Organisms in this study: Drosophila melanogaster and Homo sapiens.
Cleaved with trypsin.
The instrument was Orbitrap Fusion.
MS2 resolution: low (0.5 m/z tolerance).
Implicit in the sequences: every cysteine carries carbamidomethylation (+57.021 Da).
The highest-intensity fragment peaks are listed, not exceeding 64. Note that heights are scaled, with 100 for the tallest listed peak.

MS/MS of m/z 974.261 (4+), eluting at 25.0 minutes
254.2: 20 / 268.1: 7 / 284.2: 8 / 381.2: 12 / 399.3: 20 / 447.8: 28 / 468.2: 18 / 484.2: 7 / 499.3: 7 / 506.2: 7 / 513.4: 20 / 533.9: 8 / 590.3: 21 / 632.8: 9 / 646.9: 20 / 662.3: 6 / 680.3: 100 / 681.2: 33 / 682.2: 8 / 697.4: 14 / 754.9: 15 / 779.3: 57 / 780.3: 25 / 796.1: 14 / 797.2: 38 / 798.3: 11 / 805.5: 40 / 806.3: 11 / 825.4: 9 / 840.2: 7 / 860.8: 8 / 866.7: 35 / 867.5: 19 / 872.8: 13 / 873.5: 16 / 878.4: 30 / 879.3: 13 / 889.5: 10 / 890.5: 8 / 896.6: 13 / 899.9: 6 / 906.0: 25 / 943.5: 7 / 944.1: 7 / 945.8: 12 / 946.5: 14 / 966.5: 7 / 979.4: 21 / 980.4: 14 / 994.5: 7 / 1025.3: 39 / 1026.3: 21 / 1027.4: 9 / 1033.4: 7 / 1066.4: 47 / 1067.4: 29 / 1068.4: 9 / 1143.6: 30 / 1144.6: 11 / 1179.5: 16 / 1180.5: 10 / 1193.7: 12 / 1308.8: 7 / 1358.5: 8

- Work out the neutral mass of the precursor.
  With 1.00728 as the proton mass, (m/z − 1.00728) × 4 = 3893.015 Da.

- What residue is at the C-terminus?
  Lysine, symbol K.

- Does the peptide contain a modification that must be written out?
  No modification to report.

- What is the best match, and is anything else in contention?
  RPHDYQPMPGITDTPAIKPAVVSSGVISTVVPDSPHK - 0.99

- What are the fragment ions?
  254.2 = b2 | 284.2 = y2 | 381.2 = y3 | 399.3 = b6++ | 447.8 = b7++ | 468.2 = y4 | 506.2 = b4 | 513.4 = b8++ | 533.9 = y10++ | 590.3 = b10++ or y11++ | 646.9 = b11++ | 662.3 = y6-H2O | 680.3 = y6 | 681.2 = y6 isotope | 697.4 = b12++ | 754.9 = b13++ | 779.3 = y7 | 797.2 = b6 | 798.3 = b6 isotope | 805.5 = b14++ | 872.8 = b25+++ | 878.4 = y8 | 879.3 = y8 isotope | 889.5 = b16++ | 906.0 = y27+++ or b26+++ | 943.5 = b27+++ | 945.8 = b17++ | 979.4 = y9 | 980.4 = y9 isotope | 1025.3 = b8 | 1026.3 = b8 isotope | 1066.4 = y10 | 1067.4 = y10 isotope | 1143.6 = b21++ or y23++ | 1179.5 = y11 | 1180.5 = y11 isotope | 1193.7 = y24++ | 1308.8 = b25++

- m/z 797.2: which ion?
  Peak m/z 797.2 -> b6: the first 6 residues (RPHDYQ), charge 1+.